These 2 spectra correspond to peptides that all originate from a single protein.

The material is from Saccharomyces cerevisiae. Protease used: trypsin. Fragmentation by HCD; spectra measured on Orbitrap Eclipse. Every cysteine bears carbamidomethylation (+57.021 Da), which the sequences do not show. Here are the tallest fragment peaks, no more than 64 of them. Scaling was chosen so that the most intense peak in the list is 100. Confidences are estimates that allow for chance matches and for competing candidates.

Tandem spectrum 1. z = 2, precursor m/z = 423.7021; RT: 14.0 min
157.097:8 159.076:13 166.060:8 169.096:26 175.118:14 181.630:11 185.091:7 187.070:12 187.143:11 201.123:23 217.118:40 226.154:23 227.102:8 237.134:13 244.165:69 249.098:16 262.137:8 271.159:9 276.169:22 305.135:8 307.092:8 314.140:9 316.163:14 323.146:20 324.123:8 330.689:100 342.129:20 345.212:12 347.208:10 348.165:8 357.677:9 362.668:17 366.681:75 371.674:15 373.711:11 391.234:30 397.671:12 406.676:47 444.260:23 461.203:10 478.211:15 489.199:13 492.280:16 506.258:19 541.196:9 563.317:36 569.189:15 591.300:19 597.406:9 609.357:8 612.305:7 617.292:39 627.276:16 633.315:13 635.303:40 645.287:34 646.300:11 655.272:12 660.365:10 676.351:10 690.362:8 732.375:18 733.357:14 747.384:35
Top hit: NPEDFPK
Estimated probability: 0.98
Interpreted peaks:
157.097 8 ?
159.076 13 ?
166.060 8 ?
169.096 26 ?
175.118 14 ?
181.630 11 ?
185.091 7 ?
187.070 12 ?
187.143 11 ?
201.123 23 ?
217.118 40 ?
226.154 23 y_2-H2O+
227.102 8 ?
237.134 13 ?
244.165 69 y_2+
249.098 16 ?
262.137 8 ?
271.159 9 ?
276.169 22 ?
305.135 8 ?
307.092 8 ?
314.140 9 ?
316.163 14 ?
323.146 20 ?
324.123 8 b_3-NH3+
330.689 100 ?
342.129 20 internal PED
345.212 12 ?
347.208 10 ?
348.165 8 ?
357.677 9 y_6-H2O++
362.668 17 ?
366.681 75 y_6++
371.674 15 ?
373.711 11 ?
391.234 30 y_3+
397.671 12 ?
406.676 47 ?
444.260 23 ?
461.203 10 ?
478.211 15 ?
489.199 13 internal PEDF
492.280 16 ?
506.258 19 y_4+
541.196 9 ?
563.317 36 ?
569.189 15 ?
591.300 19 ?
597.406 9 ?
609.357 8 ?
612.305 7 ?
617.292 39 y_5-H2O+
627.276 16 ?
633.315 13 ?
635.303 40 y_5+
645.287 34 ?
646.300 11 ?
655.272 12 ?
660.365 10 ?
676.351 10 ?
690.362 8 ?
732.375 18 ?
733.357 14 ?
747.384 35 ?
Probably co-isolated: VGVLSEDK, 2+, precursor 423.73. Ions: 157.097 b_2+ | 262.137 y_2+ | 478.211 y_4+ | 591.300 y_5+ | 690.362 y_6+ | 747.384 y_7+

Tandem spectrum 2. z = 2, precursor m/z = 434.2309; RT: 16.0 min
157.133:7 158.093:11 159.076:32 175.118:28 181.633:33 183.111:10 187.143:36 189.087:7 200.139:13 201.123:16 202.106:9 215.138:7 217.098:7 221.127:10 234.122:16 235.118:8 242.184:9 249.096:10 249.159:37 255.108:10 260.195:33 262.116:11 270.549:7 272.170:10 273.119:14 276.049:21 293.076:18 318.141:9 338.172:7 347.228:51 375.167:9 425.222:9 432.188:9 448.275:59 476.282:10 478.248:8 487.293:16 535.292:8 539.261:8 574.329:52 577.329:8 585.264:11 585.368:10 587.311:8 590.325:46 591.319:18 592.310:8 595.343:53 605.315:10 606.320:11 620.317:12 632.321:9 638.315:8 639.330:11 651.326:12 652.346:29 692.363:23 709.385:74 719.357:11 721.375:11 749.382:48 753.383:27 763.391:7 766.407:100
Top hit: TGNFTSLK
Estimated probability: 0.99
Interpreted peaks:
157.133 7 ?
158.093 11 ?
159.076 32 b_2+
175.118 28 ?
181.633 33 ?
183.111 10 internal SL-H2O
187.143 36 ?
189.087 7 internal TS
200.139 13 ?
201.123 16 internal SL
202.106 9 ?
215.138 7 ?
217.098 7 ?
221.127 10 ?
234.122 16 internal NF-CO
235.118 8 ?
242.184 9 y_2-H2O+
249.096 10 ?
249.159 37 ?
255.108 10 b_3-H2O+
260.195 33 y_2+
262.116 11 internal NF
270.549 7 ?
272.170 10 ?
273.119 14 b_3+
276.049 21 ?
293.076 18 ?
318.141 9 ?
338.172 7 ?
347.228 51 y_3+
375.167 9 ?
425.222 9 precursor-H2O++
432.188 9 ?
448.275 59 y_4+
476.282 10 ?
478.248 8 ?
487.293 16 ?
535.292 8 ?
539.261 8 ?
574.329 52 ?
577.329 8 y_5-H2O+
585.264 11 ?
585.368 10 ?
587.311 8 ?
590.325 46 ?
591.319 18 ?
592.310 8 ?
595.343 53 y_5+
605.315 10 ?
606.320 11 ?
620.317 12 ?
632.321 9 ?
638.315 8 ?
639.330 11 ?
651.326 12 ?
652.346 29 ?
692.363 23 y_6-NH3+
709.385 74 y_6+
719.357 11 ?
721.375 11 ?
749.382 48 y_7-NH3+
753.383 27 ?
763.391 7 ?
766.407 100 y_7+

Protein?
Protein transport protein TIP20 (TIP20, P33891).

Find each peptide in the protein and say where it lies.
NPEDFPK (382-388), TGNFTSLK (668-675).

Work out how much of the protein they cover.
Coverage by residue: 15 of 701 (2%).